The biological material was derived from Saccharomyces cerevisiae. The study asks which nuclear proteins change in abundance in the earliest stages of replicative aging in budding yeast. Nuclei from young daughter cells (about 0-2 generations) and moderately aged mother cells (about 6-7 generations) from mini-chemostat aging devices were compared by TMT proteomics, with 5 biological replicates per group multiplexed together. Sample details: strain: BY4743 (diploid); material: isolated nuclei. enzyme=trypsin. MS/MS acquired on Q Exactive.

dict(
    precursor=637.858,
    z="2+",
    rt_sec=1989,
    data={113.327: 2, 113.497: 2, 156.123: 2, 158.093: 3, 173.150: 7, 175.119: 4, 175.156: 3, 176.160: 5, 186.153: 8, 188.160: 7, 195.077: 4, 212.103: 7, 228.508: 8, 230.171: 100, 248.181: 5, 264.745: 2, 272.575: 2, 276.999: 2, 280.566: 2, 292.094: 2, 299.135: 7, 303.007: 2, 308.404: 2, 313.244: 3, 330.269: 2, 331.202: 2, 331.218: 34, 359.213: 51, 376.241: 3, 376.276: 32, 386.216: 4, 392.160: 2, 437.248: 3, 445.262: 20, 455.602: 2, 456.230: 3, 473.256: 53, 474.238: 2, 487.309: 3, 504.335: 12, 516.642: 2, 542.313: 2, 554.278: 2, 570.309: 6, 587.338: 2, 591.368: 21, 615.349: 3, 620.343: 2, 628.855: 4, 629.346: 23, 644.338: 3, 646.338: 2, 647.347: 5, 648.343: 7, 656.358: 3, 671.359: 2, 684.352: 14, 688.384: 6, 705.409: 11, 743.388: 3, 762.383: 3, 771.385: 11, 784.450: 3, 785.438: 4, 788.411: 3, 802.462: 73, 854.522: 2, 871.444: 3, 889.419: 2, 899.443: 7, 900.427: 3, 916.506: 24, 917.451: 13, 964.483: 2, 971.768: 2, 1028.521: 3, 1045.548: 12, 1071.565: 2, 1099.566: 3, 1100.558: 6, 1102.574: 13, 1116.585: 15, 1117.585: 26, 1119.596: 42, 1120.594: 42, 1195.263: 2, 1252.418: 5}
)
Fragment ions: 376.276 is y1, 504.335 is y2, 591.368 is y3, 705.409 is y4, 802.462 is y5, 916.506 is y6, 359.213 is b1, 473.256 is b2, 570.309 is b3, 684.352 is b4, 771.385 is b5, 899.443 is b6, 487.309 is y2-NH3, 688.384 is y4-NH3, 784.450 is y5-H2O, 785.438 is y5-NH3, 456.230 is b2-NH3, 331.218 is a1, 445.262 is a2, 542.313 is a3, 656.358 is a4, 743.388 is a5, 871.444 is a6, 628.855 is parent-H2O++, 629.346 is parent-NH3++, 212.103 is int NP, 299.135 is int PNS, 230.171 is tag ion
ID: [TMT6plex]-ENPNSQK[TMT6plex] (near certain)
Modified residues: a TMT 6/10/11-plex tag on the N-terminus and a TMT 6/10/11-plex tag on K7
Formula: C48[13C]8H93N13[15N]2O18
Matched intensity: 62%
Cleavages seen: 6 of 6
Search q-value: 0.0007
From protein: Replication factor A protein 1 (RFA1, P22336)
Peptide ends: one end was not made by the enzyme